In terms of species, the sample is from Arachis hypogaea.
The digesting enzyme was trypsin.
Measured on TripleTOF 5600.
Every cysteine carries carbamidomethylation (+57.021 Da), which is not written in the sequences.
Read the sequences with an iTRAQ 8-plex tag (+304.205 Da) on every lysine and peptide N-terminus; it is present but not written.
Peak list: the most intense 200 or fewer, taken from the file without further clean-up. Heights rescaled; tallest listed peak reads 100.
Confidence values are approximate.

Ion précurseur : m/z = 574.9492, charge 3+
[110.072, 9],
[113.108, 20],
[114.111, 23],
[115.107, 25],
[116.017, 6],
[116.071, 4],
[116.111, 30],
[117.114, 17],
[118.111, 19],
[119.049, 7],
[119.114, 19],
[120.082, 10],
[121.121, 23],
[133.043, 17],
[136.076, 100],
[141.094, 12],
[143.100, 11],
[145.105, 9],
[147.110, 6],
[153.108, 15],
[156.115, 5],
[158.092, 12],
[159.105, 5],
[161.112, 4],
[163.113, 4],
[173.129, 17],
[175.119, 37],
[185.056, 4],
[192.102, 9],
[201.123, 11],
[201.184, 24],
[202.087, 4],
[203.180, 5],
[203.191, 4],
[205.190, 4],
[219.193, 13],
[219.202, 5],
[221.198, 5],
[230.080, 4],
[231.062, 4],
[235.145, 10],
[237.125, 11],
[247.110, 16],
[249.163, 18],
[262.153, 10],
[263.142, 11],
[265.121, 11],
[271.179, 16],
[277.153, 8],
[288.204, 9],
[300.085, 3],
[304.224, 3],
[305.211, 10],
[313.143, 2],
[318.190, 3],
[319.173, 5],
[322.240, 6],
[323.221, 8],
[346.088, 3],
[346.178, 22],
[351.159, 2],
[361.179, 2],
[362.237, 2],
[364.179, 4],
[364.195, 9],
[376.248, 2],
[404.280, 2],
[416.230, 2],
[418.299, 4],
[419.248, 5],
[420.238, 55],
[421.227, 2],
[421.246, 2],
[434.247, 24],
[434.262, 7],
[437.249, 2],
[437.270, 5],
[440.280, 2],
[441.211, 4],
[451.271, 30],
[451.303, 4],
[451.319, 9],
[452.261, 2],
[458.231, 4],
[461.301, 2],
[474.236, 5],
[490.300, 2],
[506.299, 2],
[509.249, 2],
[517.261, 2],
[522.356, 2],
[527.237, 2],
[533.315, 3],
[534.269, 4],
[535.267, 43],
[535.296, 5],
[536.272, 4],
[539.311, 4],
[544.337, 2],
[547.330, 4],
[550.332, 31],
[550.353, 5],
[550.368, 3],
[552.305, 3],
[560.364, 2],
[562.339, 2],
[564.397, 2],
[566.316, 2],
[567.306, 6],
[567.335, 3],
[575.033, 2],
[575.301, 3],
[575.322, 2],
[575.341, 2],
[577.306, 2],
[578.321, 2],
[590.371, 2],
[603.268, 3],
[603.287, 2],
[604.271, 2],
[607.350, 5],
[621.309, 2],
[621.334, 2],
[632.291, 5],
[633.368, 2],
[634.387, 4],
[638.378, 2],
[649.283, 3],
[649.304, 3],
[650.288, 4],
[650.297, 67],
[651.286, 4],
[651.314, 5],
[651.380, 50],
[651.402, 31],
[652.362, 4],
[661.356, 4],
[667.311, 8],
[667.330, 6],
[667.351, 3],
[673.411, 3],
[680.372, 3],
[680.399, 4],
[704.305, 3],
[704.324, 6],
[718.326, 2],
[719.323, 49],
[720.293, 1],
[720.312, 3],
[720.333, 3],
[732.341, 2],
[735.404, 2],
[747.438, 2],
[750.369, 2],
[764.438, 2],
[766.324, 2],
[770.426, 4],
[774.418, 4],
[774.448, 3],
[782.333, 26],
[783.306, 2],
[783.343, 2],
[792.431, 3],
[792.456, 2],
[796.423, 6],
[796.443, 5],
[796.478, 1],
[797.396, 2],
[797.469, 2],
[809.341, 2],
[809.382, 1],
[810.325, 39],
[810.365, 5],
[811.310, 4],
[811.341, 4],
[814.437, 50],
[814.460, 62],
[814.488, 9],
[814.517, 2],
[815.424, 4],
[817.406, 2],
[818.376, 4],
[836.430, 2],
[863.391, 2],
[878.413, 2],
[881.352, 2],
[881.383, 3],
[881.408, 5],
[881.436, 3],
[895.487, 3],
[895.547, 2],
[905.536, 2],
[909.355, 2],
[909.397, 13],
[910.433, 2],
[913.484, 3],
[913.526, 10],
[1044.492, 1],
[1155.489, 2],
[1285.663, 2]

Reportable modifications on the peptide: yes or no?
No, there is none to report.

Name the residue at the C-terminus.
Arginine (R).

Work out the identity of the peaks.
175.119 (y1) | 288.204 (y2) | 451.271 (y3) | 550.332 (y4) | 651.380 (y5) | 814.437 (y6) | 913.526 (y7) | 420.238 (b1) | 535.267 (b2) | 650.297 (b3) | 810.325 (b4) | 909.397 (b5) | 158.092 (y1-NH3) | 271.179 (y2-NH3) | 434.247 (y3-NH3) | 533.315 (y4-NH3) | 633.368 (y5-H2O) | 796.443 (y6-H2O) | 895.487 (y7-H2O) | 517.261 (b2-H2O) | 632.291 (b3-H2O) | 1155.489 (b7-H2O) | 782.333 (a4) | 173.129 (TV-CO internal) | 201.123 (TV internal) | 231.062 (DD internal) | 235.145 (VY-CO internal) | 237.125 (YT-CO internal) | 247.110 (YT-H2O internal) | 249.163 (YI-CO internal) | 263.142 (VY internal) | 265.121 (YT internal) | 277.153 (YI internal) | 133.043 (immonium C(cam)) | 136.076 (immonium Y) | 305.211 (intact tag) | 113.108 (reporter) | 114.111 (reporter) | 115.107 (reporter) | 116.111 (reporter) | 117.114 (reporter) | 118.111 (reporter) | 119.114 (reporter) | 121.121 (reporter) | 536.272 (b2+i) | 783.343 (a4+i)

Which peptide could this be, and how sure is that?
DDDCVYTVYIR
P(correct): 99%
Close rivals: none found

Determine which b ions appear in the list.
b1, b2, b3, b4 and b5.

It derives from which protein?
PLAT domain-containing protein (Ahy_A10g050261, A0A445B8Z9), residues 39 to 49; number of other genes with the same peptide: 1.